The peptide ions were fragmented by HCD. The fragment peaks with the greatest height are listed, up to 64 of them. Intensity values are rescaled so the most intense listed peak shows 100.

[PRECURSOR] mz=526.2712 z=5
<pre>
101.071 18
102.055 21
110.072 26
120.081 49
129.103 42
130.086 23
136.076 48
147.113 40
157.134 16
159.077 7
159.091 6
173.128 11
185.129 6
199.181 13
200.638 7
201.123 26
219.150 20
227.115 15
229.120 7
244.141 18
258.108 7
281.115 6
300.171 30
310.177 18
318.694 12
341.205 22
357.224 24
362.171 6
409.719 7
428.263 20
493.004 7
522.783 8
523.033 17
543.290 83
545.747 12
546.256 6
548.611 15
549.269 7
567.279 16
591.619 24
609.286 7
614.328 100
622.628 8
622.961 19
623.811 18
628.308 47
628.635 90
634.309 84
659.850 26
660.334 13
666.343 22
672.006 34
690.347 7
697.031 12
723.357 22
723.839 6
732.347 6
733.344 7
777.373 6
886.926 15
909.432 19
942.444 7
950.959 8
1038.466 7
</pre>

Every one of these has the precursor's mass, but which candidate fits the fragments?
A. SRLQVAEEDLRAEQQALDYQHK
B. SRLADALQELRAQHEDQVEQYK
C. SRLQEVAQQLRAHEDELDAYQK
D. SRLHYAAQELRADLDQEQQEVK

B (SRLADALQELRAQHEDQVEQYK). Matched b and y ions per candidate: 3 for A, 17 for B, 5 for C and 4 for D.

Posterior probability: 0.99
Explained peaks: 101.071 is imm. Q; 102.055 is imm. E; 110.072 is imm. H; 129.103 is y1-18; 130.086 is y1-17; 136.076 is imm. Y; 147.113 is y1; 157.134 is int. LA-28; 185.129 is int. LA; 201.123 is int. VE-28; 227.115 is b2-17; 229.120 is int. VE; 244.141 is b2; 258.108 is int. QE; 310.177 is y2; 357.224 is b3; 428.263 is b4; 543.290 is b5; 548.611 is y13^3; 549.269 is y4-18; 567.279 is y4; 591.619 is y14^3; 614.328 is b6; 634.309 is y15^3; 666.343 is y5; 672.006 is y16^3; 777.373 is y6-17; 886.926 is y14^2; 909.432 is y7; 942.444 is y15-17^2; 950.959 is y15^2; 1038.466 is y8